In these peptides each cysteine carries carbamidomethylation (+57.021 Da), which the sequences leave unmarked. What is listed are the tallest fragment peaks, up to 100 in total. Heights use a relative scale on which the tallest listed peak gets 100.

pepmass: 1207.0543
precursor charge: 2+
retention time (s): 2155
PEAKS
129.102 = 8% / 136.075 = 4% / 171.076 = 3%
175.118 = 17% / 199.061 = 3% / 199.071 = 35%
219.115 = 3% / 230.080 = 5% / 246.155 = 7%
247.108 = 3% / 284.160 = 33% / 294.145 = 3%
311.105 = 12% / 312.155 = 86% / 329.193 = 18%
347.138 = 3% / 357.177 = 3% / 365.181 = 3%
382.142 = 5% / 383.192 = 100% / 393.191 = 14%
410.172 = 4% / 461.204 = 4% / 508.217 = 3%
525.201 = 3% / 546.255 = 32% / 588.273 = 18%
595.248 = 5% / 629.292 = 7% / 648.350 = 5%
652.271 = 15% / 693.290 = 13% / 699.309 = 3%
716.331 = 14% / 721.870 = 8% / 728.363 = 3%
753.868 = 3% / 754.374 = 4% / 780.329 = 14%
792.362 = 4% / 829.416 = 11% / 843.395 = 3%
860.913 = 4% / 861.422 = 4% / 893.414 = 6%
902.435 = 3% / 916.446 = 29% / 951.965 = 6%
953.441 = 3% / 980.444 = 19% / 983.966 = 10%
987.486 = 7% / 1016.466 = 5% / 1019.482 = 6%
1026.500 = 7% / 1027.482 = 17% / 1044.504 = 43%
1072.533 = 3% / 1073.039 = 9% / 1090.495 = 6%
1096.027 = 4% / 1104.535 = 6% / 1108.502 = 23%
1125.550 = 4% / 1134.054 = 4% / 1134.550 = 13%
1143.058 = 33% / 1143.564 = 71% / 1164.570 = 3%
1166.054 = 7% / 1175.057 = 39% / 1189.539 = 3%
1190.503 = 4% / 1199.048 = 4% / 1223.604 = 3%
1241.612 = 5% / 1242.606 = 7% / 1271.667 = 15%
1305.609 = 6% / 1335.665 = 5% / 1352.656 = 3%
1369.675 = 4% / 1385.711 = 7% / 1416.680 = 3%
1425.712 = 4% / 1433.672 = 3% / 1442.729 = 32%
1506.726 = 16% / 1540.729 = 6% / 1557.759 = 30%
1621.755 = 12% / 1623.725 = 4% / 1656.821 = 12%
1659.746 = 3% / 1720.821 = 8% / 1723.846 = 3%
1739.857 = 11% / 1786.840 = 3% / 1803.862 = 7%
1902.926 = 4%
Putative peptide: unidentified

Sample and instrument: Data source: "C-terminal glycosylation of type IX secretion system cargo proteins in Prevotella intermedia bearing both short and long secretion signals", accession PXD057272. Species: Prevotella intermedia ATCC 25611 = DSM 20706. The sample: strain: ATCC 25611; medium: brain-heart infusion and tryptic soy broth with hemin, vitamin K and cysteine; time: 24 h growth. Digestion was done with trypsin. Instrument for these spectra: Orbitrap Fusion Lumos.